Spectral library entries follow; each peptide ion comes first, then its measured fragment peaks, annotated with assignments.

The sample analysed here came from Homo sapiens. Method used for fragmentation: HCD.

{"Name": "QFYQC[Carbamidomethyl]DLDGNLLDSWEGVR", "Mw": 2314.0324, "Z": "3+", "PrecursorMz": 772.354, "MZ": [848.393, 961.481, 733.367, 331.210, 175.120, 186.088, 120.081, 136.076, 460.253, 646.331, 333.156, 750.354, 169.061, 159.092, 603.289, 229.119, 664.346, 374.217, 283.145, 201.124, 735.383, 830.379, 129.103, 624.280, 913.417, 274.188, 287.099, 169.098, 496.226, 173.129, 541.262, 152.035, 1082.511, 1081.516, 141.102, 1241.492, 774.437, 789.437, 676.352, 955.398, 834.443, 1224.480, 129.066, 842.329, 1022.430, 439.199, 232.141, 984.460, 575.215, 489.246, 1074.568, 294.183, 311.141, 240.135, 177.103, 963.463, 451.197, 147.113, 158.093, 215.140, 292.129, 285.157, 1355.569, 349.152], "intensity": [999, 474, 403, 392, 383, 361, 296, 295, 294, 247, 229, 183, 168, 144, 136, 120, 112, 108, 108, 106, 104, 94, 91, 90, 90, 90, 90, 86, 79, 77, 73, 69, 65, 44, 43, 43, 42, 41, 41, 40, 40, 39, 38, 38, 38, 37, 36, 36, 36, 36, 35, 35, 35, 35, 34, 33, 33, 33, 33, 33, 33, 31, 31, 31], "assignment": ["y7", "y8", "y6", "y3", "y1", "", "Imm-F", "Imm-Y", "y4", "y5", "", "", "", "Imm-W", "", "DL internal", "", "", "FY-CO internal", "DL-CO internal", "", "y7-H2O", "", "", "", "y2", "DGN internal", "", "", "", "", "", "", "", "", "b10", "", "", "", "b7", "", "", "", "", "", "b3", "", "", "", "", "y9", "", "FY internal", "", "", "", "", "", "y1-NH3", "", "YQ internal", "GNL internal", "", ""]}
Certainty: 0.99

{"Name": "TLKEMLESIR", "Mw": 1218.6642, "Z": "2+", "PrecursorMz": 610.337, "MZ": [877.441, 748.398, 129.102, 1005.537, 187.144, 503.272, 120.081, 617.361, 493.249, 375.233, 175.119, 526.293, 355.068, 346.182, 472.275, 494.757, 859.428, 456.255, 879.435, 240.133, 525.958, 110.071, 544.319, 185.164, 526.625, 655.385, 951.529, 215.138, 563.987, 158.092, 563.651, 539.290, 136.076, 454.269, 143.118, 554.320, 640.316, 428.247, 201.122, 195.112, 329.155, 232.141, 157.133, 583.289, 988.516, 213.159, 229.118, 384.738, 235.107, 253.092, 299.060, 242.185, 554.655, 755.346, 442.251, 996.481, 854.480, 564.318, 558.313, 693.370, 159.092, 883.500, 288.203, 797.464], "intensity": [999, 797, 776, 560, 553, 461, 315, 291, 225, 222, 201, 166, 154, 142, 131, 120, 118, 118, 110, 101, 93, 87, 85, 82, 80, 79, 74, 74, 72, 71, 65, 59, 59, 55, 54, 53, 52, 52, 32, 32, 31, 31, 31, 30, 30, 30, 30, 29, 28, 27, 27, 27, 26, 25, 25, 25, 24, 23, 23, 23, 21, 21, 21, 21], "assignment": ["y7", "y6", "", "y8", "a2", "y8²⁺", "", "y5", "", "y3", "y1", "", "", "", "b4", "y8-NH3²⁺", "y7-H2O", "", "", "", "", "", "", "", "", "", "", "b2", "", "y1-NH3", "", "", "", "b4-H2O", "", "", "", "", "SI internal", "", "", "", "", "", "y8-NH3", "", "", "", "", "", "", "LK internal", "", "", "", "", "", "", "", "", "", "", "y2", ""]}
Certainty: 0.99

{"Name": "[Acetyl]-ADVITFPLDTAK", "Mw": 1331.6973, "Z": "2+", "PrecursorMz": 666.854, "MZ": [328.150, 359.028, 644.361, 300.155, 892.477, 341.018, 229.081, 791.430, 355.069, 187.108, 326.171, 429.089, 524.270, 319.196, 1005.569, 441.231, 285.009, 225.042, 149.045, 434.226, 299.060, 215.138, 183.149, 114.055, 239.094, 147.113, 498.253, 542.281, 120.081, 313.025, 221.084, 427.218, 409.206, 626.351, 211.144, 342.996, 284.009, 324.986, 167.055, 129.102, 185.165, 314.205, 470.263, 547.304, 282.144, 608.337, 728.365, 516.258, 539.022, 130.086, 480.244, 230.009, 158.091, 269.150, 278.314, 136.076, 111.586, 136.856], "intensity": [999, 953, 622, 618, 351, 333, 333, 277, 191, 189, 185, 174, 154, 149, 146, 119, 117, 104, 102, 91, 87, 84, 70, 69, 67, 66, 64, 64, 62, 59, 59, 58, 37, 35, 33, 31, 29, 29, 29, 28, 27, 26, 22, 21, 21, 20, 19, 18, 18, 17, 17, 15, 15, 13, 13, 11, 11, 10], "assignment": ["b3", "", "y6", "a3", "y8", "", "b2", "y7", "", "", "PLD internal", "", "b5-H2O", "y3", "y9", "b4", "", "", "", "y4", "", "IT internal", "PL-CO internal", "b1", "", "y1", "PLDTA internal", "b5", "Imm-F", "", "", "PLDT internal", "", "y6-H2O", "PL internal", "", "", "", "", "y1-H2O", "", "VIT internal", "", "y5", "", "", "", "", "", "y1-NH3", "", "", "", "", "", "", "", ""]}
Certainty: 0.99

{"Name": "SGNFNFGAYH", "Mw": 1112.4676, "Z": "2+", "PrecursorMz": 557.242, "MZ": [156.077, 447.199, 319.140, 594.268, 708.310, 259.104, 458.168, 110.072, 120.081, 390.178, 145.061, 136.076, 855.378, 234.124, 262.119, 691.285, 301.130, 406.172, 117.066, 486.162, 221.129, 361.150, 503.188, 458.240, 276.134, 851.511, 129.102, 378.178, 865.363, 274.118, 172.072, 344.198, 475.193, 217.098, 245.093, 235.146, 440.154, 738.433, 371.135, 231.110, 674.258, 373.149, 609.385, 576.257, 175.119, 245.129, 507.793, 197.129, 416.156, 478.266, 553.241, 520.220, 429.187, 241.094, 1037.410, 650.259, 197.056, 952.394, 969.421, 302.109, 219.149, 147.113, 508.220, 1009.413], "intensity": [999, 607, 600, 554, 382, 365, 347, 314, 314, 263, 222, 212, 211, 207, 186, 137, 133, 123, 105, 102, 101, 100, 99, 94, 80, 79, 77, 71, 65, 65, 64, 63, 62, 62, 60, 58, 54, 54, 51, 51, 50, 49, 49, 47, 45, 44, 43, 42, 42, 42, 40, 38, 38, 38, 38, 37, 37, 37, 37, 37, 36, 36, 36, 36], "assignment": ["y1", "y4", "y2", "y5", "y6", "b3", "", "Imm-H", "Imm-F", "y3", "b2", "Imm-Y", "y7", "NF-CO internal", "NF internal", "y6-NH3", "y2-H2O", "b4", "a2", "", "", "", "b5-NH3", "", "FGA internal", "", "", "a4", "", "", "GN internal", "", "", "", "", "", "", "", "", "a3", "", "", "", "", "", "", "", "", "", "", "", "b5", "y4-H2O", "b3-H2O", "", "b6-NH3", "", "y8-NH3", "y8", "", "", "", "", "y9-NH3"]}
Certainty: 0.99